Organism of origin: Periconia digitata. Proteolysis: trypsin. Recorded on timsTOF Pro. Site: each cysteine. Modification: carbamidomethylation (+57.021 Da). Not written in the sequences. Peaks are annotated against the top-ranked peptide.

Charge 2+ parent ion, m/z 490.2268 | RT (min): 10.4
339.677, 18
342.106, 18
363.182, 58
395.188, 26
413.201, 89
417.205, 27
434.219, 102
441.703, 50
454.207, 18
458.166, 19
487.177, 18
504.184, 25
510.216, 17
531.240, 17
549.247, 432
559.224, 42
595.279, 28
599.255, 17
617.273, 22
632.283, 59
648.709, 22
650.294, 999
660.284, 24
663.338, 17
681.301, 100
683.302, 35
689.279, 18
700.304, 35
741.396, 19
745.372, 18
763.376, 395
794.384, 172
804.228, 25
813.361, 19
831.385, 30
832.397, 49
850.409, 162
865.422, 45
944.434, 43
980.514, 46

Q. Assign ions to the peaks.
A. 363.182 y3, 413.201 b4-18, 434.219 y4, 531.240 y5-18, 549.247 y5, 617.273 b6, 632.283 y6-18, 650.294 y6, 700.304 b7-18, 745.372 y7-18, 763.376 y7, 832.397 y8-18, 850.409 y8

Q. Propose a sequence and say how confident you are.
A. ESITDATDK, 99%

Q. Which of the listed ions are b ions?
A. b6.

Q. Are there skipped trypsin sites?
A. No missed cleavages.